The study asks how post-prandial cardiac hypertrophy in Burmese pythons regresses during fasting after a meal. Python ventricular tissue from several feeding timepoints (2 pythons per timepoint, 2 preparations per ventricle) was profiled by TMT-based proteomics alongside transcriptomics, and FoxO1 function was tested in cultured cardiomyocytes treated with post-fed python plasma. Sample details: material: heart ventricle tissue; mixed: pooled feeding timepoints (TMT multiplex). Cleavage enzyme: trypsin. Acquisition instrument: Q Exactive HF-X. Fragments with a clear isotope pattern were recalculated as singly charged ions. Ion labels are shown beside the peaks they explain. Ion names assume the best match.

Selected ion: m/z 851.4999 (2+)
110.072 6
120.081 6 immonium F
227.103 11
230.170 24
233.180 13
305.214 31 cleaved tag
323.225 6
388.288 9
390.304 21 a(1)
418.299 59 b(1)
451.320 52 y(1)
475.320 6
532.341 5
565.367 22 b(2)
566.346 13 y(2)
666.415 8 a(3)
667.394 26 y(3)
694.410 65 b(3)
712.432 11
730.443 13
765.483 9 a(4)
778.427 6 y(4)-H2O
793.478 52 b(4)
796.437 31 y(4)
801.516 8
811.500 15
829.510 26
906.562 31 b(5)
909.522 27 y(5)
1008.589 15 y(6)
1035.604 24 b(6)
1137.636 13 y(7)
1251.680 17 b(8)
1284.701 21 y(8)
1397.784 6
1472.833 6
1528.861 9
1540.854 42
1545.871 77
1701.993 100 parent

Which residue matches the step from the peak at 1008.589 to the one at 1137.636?
A residue mass of 129.043, that of glutamate (E), matches the observed gap of 129.047.

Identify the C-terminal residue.
Lysine, symbol K.

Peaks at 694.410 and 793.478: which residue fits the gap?
The residue matching the gap of 99.068 is valine (V), residue mass 99.068.

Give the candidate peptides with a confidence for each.
(tmtpro)-LFEVIETDK(tmtpro)
Assignment confidence: 99%

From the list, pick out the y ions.
y1, y2, y3, y4, y5, y6, y7 and y8.

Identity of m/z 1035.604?
You are looking at b(6) at m/z 1035.604, which corresponds to the first 6 residues (LFEVIE), charge 1+.

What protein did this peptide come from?
non-specific serine/threonine protein kinase (LOC103055239, A0A9F2WIQ4), residues 115 to 123.

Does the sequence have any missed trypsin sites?
It has none.